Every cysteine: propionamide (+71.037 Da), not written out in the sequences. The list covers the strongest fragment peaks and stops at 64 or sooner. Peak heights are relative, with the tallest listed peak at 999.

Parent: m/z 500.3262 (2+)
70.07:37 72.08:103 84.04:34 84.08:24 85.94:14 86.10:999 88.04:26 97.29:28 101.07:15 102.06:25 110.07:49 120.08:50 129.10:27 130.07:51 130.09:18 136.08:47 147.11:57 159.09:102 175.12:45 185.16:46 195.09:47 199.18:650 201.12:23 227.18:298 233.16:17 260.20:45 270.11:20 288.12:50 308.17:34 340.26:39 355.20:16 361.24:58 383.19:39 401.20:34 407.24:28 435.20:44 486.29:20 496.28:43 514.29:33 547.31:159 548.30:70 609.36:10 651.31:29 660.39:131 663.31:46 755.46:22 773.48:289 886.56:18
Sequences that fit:
1. LILIGETIK: 99%
Mods: none; Calculated mass: 998.6376 Da; Precursor error: +0.3 ppm; Intensity explained: 73%; Neutral mass: 998.638 Da; Order not shown by the fragments: G5-E6
Marked peaks: y1 (147.11) | y2 (260.20) | y3 (361.24) | y5 (547.31) | y6 (660.39) | y7 (773.48) | y8 (886.56) | b2 (227.18) | b3 (340.26) | y1-H2O (129.10) | y1-NH3 (130.09) | y7-H2O (755.46) | a2 (199.18) | internal-GET-H2O (270.11) | internal-GET (288.12) | internal-IGET (401.20) | E-H2O immonium (84.04) | K-NH3 immonium (84.08) | L/I immonium (86.10) | E immonium (102.06)
Apparently also in the isolation window: HGIVEDWDLMER, 3+, precursor 500.57. Ions: y1 (175.12) | b2 (195.09) | b3 (308.17) | b4 (407.24) | y3 (435.20) | b6 (651.31) | y5 (663.31)

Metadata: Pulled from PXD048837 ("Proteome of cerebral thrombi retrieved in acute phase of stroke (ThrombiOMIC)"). The sample under study is from Homo sapiens. Proteins were cut into peptides with trypsin. Fragment spectra were generated by HCD and measured on Q Exactive.